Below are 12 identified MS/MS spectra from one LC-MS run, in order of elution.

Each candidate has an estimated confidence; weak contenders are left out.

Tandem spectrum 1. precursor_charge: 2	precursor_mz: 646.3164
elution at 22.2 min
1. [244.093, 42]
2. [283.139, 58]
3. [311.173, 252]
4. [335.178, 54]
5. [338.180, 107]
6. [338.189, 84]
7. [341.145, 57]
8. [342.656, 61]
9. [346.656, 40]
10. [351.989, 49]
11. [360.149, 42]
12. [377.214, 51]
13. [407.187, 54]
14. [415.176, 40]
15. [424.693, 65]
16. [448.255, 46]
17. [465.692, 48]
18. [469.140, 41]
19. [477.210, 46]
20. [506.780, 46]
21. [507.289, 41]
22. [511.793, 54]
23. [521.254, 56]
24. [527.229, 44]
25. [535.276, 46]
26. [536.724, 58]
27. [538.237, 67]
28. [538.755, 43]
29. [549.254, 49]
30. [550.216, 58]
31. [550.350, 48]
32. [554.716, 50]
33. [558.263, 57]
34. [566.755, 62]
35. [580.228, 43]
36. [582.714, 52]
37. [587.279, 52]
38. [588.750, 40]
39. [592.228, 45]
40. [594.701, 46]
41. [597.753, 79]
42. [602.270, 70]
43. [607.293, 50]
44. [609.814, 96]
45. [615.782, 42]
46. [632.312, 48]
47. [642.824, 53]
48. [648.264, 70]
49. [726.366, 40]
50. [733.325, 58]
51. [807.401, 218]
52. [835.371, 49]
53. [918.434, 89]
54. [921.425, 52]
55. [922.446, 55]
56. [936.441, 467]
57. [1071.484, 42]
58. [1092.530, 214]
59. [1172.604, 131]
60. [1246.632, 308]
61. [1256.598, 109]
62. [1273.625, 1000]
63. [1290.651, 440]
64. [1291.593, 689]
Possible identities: {"QAGVEGTNSLMGK": "90%"}
Identified fragments: y3 335.178 | b4-H2O 338.180 | y4 448.255 | y6-NH3 632.312 | y8 807.401 | y9-H2O 918.434 | y9 936.441 | b11-NH3 1071.484 | y11 1092.530

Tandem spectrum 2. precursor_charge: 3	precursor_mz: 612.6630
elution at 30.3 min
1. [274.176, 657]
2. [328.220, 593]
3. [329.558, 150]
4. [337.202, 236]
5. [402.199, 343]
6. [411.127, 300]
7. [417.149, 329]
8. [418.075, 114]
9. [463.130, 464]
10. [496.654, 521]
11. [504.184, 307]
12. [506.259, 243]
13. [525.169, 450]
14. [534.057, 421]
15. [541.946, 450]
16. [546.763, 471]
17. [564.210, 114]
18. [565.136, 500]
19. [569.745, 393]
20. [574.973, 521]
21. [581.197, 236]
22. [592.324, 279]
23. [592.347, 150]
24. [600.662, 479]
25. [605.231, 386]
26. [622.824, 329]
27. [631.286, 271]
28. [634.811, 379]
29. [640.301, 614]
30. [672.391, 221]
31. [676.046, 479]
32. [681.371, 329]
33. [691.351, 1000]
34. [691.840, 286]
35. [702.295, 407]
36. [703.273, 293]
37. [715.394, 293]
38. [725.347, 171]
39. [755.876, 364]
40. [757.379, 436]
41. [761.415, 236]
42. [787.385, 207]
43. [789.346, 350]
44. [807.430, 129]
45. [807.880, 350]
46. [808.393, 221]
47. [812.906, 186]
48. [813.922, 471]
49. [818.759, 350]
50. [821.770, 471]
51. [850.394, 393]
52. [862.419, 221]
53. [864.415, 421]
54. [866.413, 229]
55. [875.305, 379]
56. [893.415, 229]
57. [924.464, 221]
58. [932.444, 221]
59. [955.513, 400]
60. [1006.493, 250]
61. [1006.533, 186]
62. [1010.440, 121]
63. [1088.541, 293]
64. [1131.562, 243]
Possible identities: {"IVIEHLDADPEKVTEK": "90%"}
Identified fragments: y14³⁺ 541.946 | y15³⁺ 574.973 | b5 592.347 | y11²⁺ 622.824 | y12²⁺ 691.351 | y6-H2O 715.394 | y13²⁺ 755.876 | b9 1006.533 | y10 1131.562

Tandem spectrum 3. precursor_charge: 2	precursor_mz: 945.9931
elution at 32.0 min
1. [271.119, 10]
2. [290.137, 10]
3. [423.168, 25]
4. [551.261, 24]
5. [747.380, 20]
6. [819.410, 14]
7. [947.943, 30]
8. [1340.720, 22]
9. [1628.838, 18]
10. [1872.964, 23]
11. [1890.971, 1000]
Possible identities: {"YVC(cam)KPVELDIVNGQTR": "90%"}
Identified fragments: b3 423.168 | b4 551.261 | b6 747.380 | y12 1340.720 | y14 1628.838 | precursor 1890.971

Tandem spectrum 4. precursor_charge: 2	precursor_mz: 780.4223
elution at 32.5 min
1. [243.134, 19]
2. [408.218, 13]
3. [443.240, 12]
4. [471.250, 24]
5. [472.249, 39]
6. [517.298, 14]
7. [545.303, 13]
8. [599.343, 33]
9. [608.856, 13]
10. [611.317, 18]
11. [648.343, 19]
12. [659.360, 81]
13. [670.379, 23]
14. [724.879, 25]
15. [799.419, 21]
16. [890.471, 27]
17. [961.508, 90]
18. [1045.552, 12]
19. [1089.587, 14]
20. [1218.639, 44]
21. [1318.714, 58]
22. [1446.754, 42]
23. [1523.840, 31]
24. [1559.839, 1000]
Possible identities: {"LEVEKAEIMEQIK": "99%"}
Identified fragments: b2 243.134 | b4 471.250 | y8-H2O²⁺ 472.249 | y4 517.298 | y9²⁺ 545.303 | b5 599.343 | y5 648.343 | y11²⁺ 659.360 | b6 670.379 | b7 799.419 | y7 890.471 | y8 961.508 | y9 1089.587 | y10 1218.639 | y12 1446.754 | precursor 1559.839

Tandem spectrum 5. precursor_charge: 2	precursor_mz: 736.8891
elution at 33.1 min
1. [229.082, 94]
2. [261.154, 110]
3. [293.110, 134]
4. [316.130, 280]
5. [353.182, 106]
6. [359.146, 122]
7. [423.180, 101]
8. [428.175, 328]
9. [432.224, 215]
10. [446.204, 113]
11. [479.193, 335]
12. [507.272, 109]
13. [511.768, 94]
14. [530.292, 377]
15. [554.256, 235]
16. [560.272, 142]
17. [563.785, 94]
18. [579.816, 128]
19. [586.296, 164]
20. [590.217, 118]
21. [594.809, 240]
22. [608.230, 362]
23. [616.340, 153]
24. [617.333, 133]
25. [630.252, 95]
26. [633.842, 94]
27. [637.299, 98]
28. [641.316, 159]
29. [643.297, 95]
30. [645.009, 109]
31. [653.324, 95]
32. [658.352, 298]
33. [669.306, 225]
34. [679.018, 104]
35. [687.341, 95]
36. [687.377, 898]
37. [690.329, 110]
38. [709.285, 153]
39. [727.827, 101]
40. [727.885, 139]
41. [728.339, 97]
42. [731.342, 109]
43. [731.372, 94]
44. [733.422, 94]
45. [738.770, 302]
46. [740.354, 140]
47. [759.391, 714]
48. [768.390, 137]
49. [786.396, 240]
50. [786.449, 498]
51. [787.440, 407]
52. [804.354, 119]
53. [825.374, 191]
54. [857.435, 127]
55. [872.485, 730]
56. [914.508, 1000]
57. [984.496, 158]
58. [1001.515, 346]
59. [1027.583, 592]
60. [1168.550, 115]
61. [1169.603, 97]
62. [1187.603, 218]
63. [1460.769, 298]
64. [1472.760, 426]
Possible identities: {"SGATELQVAALEQR": "90%"}
Identified fragments: b5-H2O 428.175 | y3 432.224 | y5 616.340 | b7 687.341 | y6 687.377 | precursor-H2O²⁺ 727.885 | b8-H2O 768.390 | b8 786.396 | y7 786.449 | b9 857.435 | y8 914.508 | y9 1027.583 | precursor 1472.760

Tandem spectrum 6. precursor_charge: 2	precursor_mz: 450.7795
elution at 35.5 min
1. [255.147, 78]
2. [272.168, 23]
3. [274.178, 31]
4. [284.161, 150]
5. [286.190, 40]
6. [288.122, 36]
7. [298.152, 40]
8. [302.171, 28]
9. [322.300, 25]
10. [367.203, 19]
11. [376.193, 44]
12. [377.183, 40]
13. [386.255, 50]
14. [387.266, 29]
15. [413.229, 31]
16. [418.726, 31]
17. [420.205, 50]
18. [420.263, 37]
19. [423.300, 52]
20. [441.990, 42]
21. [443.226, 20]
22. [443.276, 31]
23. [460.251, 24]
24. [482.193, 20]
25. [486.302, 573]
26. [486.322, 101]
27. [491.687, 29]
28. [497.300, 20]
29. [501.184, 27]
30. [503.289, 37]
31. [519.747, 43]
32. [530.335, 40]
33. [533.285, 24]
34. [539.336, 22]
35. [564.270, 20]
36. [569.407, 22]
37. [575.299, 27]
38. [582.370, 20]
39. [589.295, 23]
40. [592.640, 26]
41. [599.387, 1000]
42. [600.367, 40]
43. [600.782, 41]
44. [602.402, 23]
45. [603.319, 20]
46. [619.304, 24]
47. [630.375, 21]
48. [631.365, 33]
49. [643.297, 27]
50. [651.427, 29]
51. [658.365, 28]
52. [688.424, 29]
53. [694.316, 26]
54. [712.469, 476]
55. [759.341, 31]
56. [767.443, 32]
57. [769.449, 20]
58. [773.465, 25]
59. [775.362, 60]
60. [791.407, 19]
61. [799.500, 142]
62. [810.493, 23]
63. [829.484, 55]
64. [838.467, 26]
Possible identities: {"TSILTLPR": "99%"}
Identified fragments: y2-NH3 255.147 | y2 272.168 | a3 274.178 | b3-H2O 284.161 | b3 302.171 | y4 486.302 | y5 599.387 | y6 712.469 | y7 799.500

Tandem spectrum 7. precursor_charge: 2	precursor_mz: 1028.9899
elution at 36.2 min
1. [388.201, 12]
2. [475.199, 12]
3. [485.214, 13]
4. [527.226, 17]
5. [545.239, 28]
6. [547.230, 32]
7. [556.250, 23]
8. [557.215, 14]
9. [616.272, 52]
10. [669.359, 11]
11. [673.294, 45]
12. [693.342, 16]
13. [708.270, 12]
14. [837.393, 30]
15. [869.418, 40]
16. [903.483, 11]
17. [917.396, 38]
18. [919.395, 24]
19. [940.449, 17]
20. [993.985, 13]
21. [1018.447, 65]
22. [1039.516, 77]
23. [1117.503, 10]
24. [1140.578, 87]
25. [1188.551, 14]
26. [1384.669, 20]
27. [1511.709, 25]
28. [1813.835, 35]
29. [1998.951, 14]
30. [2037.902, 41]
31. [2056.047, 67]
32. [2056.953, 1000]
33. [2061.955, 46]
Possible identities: {"LEAAC(cam)AGPVAVTPLC(cam)C(cam)PDR": "90%"}
Identified fragments: b5-H2O 527.226 | b5 545.239 | y4 547.230 | b6 616.272 | b7 673.294 | b9 869.418 | y7 917.396 | b10 940.449 | y8 1018.447 | b11 1039.516 | y9 1117.503 | b12 1140.578 | y10 1188.551 | y12 1384.669 | precursor 2056.953

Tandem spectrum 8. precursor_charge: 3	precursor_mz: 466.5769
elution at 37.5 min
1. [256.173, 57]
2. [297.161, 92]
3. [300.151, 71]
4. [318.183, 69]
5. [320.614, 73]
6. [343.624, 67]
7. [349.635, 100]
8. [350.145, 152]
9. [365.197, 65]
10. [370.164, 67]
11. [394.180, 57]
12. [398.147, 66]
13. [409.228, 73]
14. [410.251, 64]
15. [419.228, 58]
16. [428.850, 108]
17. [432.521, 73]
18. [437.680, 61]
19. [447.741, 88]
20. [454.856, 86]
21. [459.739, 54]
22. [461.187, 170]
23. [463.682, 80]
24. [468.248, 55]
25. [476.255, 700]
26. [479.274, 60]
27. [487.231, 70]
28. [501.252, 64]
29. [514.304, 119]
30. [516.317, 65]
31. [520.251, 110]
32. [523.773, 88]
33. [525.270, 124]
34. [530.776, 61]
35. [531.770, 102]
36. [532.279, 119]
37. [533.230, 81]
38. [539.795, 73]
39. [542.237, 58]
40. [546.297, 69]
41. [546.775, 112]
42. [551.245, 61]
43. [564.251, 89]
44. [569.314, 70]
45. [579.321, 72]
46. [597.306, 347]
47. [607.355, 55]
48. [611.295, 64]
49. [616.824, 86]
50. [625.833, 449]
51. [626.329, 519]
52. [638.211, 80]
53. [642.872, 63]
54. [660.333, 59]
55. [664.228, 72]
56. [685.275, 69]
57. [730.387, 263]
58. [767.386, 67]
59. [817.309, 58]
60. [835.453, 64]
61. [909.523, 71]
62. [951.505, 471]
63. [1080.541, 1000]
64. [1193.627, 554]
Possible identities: {"FGLEGFSESLRR": "90%"}
Identified fragments: b3 318.183 | y6-H2O²⁺ 365.197 | y7²⁺ 447.741 | y8²⁺ 476.255 | y4-NH3 514.304 | y9-H2O²⁺ 531.770 | y10²⁺ 597.306 | y11-H2O²⁺ 616.824 | y11²⁺ 625.833 | y11²⁺ isotope 626.329 | y6-NH3 730.387 | y8 951.505 | y9 1080.541 | y10 1193.627

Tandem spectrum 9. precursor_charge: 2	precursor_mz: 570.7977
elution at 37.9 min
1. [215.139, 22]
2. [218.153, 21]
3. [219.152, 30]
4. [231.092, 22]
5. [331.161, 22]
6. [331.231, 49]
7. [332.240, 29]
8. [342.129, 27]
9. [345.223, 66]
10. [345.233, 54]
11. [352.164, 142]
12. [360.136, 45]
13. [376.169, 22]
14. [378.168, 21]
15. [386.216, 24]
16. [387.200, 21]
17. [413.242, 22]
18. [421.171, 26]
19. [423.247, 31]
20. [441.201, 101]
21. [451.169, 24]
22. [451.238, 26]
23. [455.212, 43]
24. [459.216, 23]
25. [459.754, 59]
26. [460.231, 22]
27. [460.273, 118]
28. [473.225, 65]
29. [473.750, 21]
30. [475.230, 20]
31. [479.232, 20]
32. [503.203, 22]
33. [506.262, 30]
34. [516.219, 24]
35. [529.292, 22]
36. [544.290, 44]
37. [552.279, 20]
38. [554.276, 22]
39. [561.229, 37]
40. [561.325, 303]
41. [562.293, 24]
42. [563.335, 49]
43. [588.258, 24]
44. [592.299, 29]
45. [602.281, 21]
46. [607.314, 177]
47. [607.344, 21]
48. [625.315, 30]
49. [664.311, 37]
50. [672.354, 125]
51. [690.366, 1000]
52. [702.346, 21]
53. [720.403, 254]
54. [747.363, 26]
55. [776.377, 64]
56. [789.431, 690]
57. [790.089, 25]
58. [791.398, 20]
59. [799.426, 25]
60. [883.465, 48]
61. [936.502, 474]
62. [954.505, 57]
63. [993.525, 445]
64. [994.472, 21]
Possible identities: {"FGFVETELAK": "99%"}
Identified fragments: y2 218.153 | y3 331.231 | b3 352.164 | y7-H2O²⁺ 386.216 | b4 451.238 | y8-H2O²⁺ 459.754 | y4 460.273 | int(ETEL) 473.225 | y5-NH3 544.290 | y5 561.325 | precursor-NH3²⁺ 562.293 | y6-H2O 672.354 | y6 690.366 | y7 789.431 | y8 936.502 | y9 993.525 | b9 994.472
Likely also present: ADAYIFDAVR, 2+, precursor 570.79. Ions: y3 345.223 | b4 421.171 | y6 720.403 | y7 883.465 | y8 954.505

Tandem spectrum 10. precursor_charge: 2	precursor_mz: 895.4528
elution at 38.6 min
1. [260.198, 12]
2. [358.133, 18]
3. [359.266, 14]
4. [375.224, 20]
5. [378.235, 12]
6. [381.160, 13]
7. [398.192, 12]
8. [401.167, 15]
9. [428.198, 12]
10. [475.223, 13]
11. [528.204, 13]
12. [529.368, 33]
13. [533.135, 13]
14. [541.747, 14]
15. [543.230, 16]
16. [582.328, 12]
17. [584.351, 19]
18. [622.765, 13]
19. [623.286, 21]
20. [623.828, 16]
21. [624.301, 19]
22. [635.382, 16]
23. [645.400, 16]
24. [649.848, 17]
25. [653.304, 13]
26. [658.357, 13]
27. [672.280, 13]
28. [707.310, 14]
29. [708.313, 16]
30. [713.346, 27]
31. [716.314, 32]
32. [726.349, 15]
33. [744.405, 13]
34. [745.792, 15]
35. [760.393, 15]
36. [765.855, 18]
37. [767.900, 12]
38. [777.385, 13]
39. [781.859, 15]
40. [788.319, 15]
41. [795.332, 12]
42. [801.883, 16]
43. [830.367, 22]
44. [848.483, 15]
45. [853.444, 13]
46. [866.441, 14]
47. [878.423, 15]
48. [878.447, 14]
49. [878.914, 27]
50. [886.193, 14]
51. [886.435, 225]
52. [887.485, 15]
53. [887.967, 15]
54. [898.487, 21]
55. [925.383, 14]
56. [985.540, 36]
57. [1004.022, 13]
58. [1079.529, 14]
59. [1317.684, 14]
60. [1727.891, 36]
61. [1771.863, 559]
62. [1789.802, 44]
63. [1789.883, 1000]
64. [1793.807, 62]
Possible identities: {"QQSEANFHGFDVAVLK": "90%"}
Identified fragments: y2 260.198 | y3 359.266 | y5 529.368 | y11²⁺ 623.828 | b12-NH3²⁺ 672.280 | b13-H2O²⁺ 707.310 | b13²⁺ 716.314 | b14²⁺ 765.855 | b7-NH3 788.319 | y8 848.483 | precursor-H2O²⁺ 886.435 | b8-NH3 925.383 | y9 985.540 | y12 1317.684 | precursor 1789.883

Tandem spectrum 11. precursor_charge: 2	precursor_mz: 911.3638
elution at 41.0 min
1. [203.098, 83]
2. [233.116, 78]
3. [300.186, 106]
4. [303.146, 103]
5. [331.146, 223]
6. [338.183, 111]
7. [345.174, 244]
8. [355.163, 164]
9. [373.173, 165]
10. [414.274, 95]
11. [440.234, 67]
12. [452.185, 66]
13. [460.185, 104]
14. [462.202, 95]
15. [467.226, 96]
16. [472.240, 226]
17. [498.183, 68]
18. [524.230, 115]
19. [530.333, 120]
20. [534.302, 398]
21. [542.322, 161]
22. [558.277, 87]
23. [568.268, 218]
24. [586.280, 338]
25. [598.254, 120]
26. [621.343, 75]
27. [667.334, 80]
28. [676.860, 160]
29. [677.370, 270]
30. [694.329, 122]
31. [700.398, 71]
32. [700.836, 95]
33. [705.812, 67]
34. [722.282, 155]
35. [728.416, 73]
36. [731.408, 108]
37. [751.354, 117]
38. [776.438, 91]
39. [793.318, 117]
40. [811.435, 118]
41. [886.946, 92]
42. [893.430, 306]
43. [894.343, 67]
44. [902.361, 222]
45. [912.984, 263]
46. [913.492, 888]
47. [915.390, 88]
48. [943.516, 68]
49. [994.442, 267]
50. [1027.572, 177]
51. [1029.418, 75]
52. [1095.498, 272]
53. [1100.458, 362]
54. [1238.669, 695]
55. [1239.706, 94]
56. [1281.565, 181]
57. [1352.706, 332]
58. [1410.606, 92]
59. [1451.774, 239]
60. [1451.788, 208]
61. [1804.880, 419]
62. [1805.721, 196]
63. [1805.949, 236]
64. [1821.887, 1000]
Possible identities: {"GAAMEDFADNMAMEYR": "90%"}
Identified fragments: a4 303.146 | b4 331.146 | y2 338.183 | b5 460.185 | y3 467.226 | b7 722.282 | b8 793.318 | precursor-H2O²⁺ 902.361 | y8 1029.418 | y9 1100.458
Likely also present: TVVLEWTNEGC(cam)PYVR, 2+, precursor 911.94. Ions: y4 534.302 | b5 542.322 | y6 751.354 | y8 994.442 | y9 1095.498 | y10 1281.565 | y11 1410.606

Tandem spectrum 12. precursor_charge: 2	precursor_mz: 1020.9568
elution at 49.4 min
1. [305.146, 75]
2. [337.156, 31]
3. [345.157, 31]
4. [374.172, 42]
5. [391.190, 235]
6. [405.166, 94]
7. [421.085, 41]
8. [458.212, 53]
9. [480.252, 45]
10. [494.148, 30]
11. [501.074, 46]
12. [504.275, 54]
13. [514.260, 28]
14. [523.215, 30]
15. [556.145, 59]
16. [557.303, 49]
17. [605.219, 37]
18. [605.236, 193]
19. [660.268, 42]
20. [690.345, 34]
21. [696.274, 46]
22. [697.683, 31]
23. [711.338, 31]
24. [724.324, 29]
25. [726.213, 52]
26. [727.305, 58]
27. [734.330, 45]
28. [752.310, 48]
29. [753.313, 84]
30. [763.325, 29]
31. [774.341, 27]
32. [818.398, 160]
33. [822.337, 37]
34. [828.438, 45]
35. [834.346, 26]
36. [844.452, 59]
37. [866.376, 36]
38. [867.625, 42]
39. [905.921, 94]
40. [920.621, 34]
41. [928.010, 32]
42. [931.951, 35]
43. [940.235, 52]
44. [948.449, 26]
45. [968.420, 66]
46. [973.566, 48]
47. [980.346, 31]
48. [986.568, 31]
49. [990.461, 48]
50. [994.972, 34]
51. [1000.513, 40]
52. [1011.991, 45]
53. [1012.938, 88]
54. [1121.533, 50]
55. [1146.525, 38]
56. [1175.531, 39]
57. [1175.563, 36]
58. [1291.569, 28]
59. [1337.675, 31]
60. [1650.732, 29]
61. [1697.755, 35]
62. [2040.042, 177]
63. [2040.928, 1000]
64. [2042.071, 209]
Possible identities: {"AC(cam)LMEFNEDLQDALSER": "99%"}
Identified fragments: b3 345.157 | y3-NH3 374.172 | y3 391.190 | y4 504.275 | y5-H2O 557.303 | b5 605.236 | y6 690.345 | b6 752.310 | y13-H2O²⁺ 774.341 | y7 818.398 | y10 1175.563 | b14 1650.732

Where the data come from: In terms of species, the sample is from Caulobacter vibrioides NA1000. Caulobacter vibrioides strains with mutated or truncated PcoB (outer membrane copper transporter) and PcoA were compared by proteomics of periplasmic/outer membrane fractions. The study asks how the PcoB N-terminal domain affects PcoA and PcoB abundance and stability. Conditions of this sample: strain: NA1000; medium: PYE. Protease for the digest: trypsin. The spectra were recorded on timsTOF Pro.